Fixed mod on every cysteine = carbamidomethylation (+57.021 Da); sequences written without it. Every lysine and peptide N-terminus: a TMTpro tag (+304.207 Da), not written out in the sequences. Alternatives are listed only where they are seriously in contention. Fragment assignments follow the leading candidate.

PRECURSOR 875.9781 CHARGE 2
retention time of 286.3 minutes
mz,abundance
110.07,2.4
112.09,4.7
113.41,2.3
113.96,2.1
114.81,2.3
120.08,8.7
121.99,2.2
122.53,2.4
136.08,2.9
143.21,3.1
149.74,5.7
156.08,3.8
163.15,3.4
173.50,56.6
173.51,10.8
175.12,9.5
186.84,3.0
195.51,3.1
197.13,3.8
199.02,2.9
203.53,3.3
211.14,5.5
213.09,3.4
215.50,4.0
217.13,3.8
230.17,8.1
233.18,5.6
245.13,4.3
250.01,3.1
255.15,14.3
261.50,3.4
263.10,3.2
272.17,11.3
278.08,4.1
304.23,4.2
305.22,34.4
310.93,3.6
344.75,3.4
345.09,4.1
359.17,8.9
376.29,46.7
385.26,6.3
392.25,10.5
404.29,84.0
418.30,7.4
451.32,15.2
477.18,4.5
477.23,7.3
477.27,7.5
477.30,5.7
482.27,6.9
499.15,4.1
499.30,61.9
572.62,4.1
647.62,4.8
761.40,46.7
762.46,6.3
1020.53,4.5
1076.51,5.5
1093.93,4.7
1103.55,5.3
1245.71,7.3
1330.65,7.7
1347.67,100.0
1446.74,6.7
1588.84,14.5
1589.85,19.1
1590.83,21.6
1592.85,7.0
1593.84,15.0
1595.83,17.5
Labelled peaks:
* 175.12 = y1 +R
* 272.17 = y2 +P
* 385.26 = y3 +L
* 499.30 = y4 +N
* 761.40 = y6 +FD
* 1103.55 = y9 +NID
* 1347.67 = y11 +PF
* 404.29 = b1 +V
* 762.46 = b4 +PFN
* 255.15 = y2-NH3
* 482.27 = y4-NH3
* 1330.65 = y11-NH3
* 376.29 = a1
* 211.14 = internal-LP
* 217.13 = internal-PF-CO
* 245.13 = internal-PF
* 263.10 = internal-DF
* 359.17 = internal-PFN
* 112.09 = R-NH3 immonium
* 120.08 = F immonium
* 305.22 = cleaved tag
Peptide: VPFNIDFDNLPR
How sure: confident, 99%
Modified residues: only the fixed ones; Error: +2.4 ppm; Bonds covered: 8 of 11; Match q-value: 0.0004; From protein: E3 ubiquitin-protein ligase RNF213 (Rnf213, E9Q555); Protein positions: 2320-2331; Organism: Mus musculus; Neutral mass: 1749.942 Da; Residues whose order the peaks leave open: P2-F3, I5-D6, F7-D8

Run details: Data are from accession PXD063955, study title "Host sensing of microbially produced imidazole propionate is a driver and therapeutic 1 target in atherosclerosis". The sample originates from Mus musculus. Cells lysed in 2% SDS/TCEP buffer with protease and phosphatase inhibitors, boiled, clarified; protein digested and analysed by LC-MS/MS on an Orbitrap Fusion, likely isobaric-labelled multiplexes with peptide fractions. Enzymatic digestion was performed using trypsin. Spectra were recorded on Orbitrap Fusion using HCD fragmentation.